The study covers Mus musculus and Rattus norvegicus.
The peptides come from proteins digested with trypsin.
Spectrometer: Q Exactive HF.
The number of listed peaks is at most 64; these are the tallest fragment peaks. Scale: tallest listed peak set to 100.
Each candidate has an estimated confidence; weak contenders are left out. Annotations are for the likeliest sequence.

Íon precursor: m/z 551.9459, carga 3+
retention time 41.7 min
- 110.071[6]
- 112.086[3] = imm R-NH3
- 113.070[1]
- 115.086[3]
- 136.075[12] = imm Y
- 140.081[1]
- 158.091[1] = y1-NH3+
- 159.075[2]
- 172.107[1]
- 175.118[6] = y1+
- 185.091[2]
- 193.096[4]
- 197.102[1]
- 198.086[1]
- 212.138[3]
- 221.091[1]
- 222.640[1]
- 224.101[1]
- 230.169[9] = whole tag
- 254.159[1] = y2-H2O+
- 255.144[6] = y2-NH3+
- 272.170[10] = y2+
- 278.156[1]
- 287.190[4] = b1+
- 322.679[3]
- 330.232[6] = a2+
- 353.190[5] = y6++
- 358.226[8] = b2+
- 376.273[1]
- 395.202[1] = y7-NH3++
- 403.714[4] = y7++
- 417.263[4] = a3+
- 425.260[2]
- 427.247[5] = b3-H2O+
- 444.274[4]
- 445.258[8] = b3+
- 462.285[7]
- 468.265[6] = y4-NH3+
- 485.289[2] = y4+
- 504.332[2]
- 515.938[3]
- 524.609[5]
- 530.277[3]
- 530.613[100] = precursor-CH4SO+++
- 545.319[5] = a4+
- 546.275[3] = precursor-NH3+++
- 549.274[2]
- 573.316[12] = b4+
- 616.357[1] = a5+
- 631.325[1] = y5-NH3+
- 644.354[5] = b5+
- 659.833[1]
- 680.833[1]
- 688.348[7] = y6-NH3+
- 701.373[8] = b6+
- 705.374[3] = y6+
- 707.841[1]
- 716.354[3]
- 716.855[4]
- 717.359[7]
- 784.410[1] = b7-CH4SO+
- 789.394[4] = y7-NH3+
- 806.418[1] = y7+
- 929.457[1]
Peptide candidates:
* (tmt)-GASQAGM(ox)TGYGRPR, almost certain
PTMs: a TMT 6/10/11-plex tag on the N-terminus and oxidation on M7 | Monoisotopic mass: 1652.8256 Da | Error: -5.9 ppm | Explained intensity: 76% | Bonds covered: 11 of 13